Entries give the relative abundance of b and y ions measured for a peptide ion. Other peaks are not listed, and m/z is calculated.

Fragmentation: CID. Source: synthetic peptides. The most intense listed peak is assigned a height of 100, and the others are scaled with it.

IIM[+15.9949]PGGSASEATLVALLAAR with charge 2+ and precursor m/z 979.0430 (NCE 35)
317.193 4 y_3
374.211 20 b_3
430.277 8 y_4
471.264 1 b_4
528.285 1 b_5
543.361 9 y_5
585.307 2 b_6
607.859 1 y_12(2+)
614.398 19 y_6
643.377 1 y_13(2+)
672.339 3 b_7
713.467 12 y_7
715.404 1 y_15(2+)
743.376 6 b_8
792.441 100 y_17(2+)
826.551 6 y_8
830.408 3 b_9
865.959 80 y_18(2+)
927.599 9 y_9
959.450 4 b_10
998.636 11 y_10
1030.487 3 b_11
1127.678 7 y_11
1131.535 3 b_12
1214.710 20 y_12
1244.619 5 b_13
1285.747 16 y_13
1343.688 7 b_14
1372.779 8 y_14
1414.725 5 b_15
1429.801 7 y_15
1486.822 2 y_16
1527.809 4 b_16
1583.875 97 y_17
1640.893 4 b_17
1711.930 1 b_18
1730.911 1 y_18
1782.967 1 b_19

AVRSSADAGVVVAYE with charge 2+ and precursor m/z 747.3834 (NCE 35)
311.124 38 y_2
327.214 5 b_3
344.175 2 b_7(2+)
382.161 18 y_3
408.204 1 b_9(2+)
414.246 2 b_4
457.738 8 b_10(2+)
481.229 24 y_4
501.278 2 b_5
507.272 23 b_11(2+)
556.807 37 b_12(2+)
572.315 7 b_6
580.298 34 y_5
592.325 72 b_13(2+)
662.331 6 y_13(2+)
673.857 100 b_14(2+)
679.366 5 y_6
687.342 16 b_7
711.865 13 y_14(2+)
736.388 8 y_7
758.379 13 b_8
807.425 8 y_8
815.401 9 b_9
914.469 62 b_10
922.452 5 y_9
993.489 2 y_10
1013.537 63 b_11
1080.521 2 y_11
1112.606 74 b_12
1167.553 3 y_12
1183.643 64 b_13
1323.654 1 y_13
1346.706 4 b_14

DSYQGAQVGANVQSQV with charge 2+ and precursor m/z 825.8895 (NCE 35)
246.145 3 y_2
333.177 9 y_3
366.130 6 b_3
461.235 6 y_4
494.188 17 b_4
551.210 14 b_5
560.304 17 y_5
622.247 39 b_6
674.347 32 y_6
745.384 23 y_7
750.305 57 b_7
802.405 100 y_8
849.374 65 b_8
901.474 58 y_9
906.395 9 b_9
977.432 38 b_10
1029.532 42 y_10
1091.475 10 b_11
1100.569 7 y_11
1157.591 21 y_12
1190.544 13 b_12
1285.650 12 y_13
1318.602 29 b_13
1405.634 13 b_14
1448.713 2 y_14

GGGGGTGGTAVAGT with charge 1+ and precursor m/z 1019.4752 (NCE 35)
286.115 1 b_5
347.193 1 y_4
387.162 1 b_6
418.230 1 y_5
444.184 1 b_7
501.205 3 b_8
519.277 3 y_6
576.299 3 y_7
602.253 5 b_9
633.320 10 y_8
673.290 14 b_10
734.368 4 y_9
772.358 96 b_11
791.389 4 y_10
843.396 100 b_12
848.411 5 y_11
900.417 47 b_13
905.432 13 y_12
962.454 1 y_13